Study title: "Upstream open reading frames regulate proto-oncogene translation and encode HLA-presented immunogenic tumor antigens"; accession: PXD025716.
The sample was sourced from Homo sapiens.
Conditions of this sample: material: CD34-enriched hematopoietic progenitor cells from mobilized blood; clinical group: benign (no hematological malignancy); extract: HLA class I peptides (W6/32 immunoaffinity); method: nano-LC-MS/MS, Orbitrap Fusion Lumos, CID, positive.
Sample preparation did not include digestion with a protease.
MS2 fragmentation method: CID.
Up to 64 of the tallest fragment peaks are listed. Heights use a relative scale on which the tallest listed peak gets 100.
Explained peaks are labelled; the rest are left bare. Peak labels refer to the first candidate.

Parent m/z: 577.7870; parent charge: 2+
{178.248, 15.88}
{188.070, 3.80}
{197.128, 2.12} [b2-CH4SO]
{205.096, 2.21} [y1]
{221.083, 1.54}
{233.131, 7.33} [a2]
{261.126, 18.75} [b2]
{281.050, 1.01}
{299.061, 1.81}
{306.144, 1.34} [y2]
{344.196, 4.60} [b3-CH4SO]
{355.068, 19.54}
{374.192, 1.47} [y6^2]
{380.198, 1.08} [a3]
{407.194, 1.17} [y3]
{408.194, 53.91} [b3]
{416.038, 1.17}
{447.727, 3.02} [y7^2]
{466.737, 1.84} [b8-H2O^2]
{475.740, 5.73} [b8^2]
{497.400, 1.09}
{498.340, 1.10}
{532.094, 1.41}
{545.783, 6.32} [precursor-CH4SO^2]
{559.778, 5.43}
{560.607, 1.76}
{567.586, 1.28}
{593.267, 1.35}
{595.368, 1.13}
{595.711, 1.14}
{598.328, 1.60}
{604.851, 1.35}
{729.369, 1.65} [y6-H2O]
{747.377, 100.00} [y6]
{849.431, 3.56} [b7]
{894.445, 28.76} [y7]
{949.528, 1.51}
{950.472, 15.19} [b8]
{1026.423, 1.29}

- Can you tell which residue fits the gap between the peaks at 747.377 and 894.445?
  Gap 147.068: phenylalanine (F), residue mass 147.068.

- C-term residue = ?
  Tryptophan (W)

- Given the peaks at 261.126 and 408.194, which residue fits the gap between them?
  Here the gap is 147.068, a match for phenylalanine (F) with its residue mass of 147.068.

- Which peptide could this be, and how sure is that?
  M[Oxidation]LFPSRTTW
Chance of being right: 99%

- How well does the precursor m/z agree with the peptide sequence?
  The error is +0.4 ppm, given a calculated m/z of 577.7868.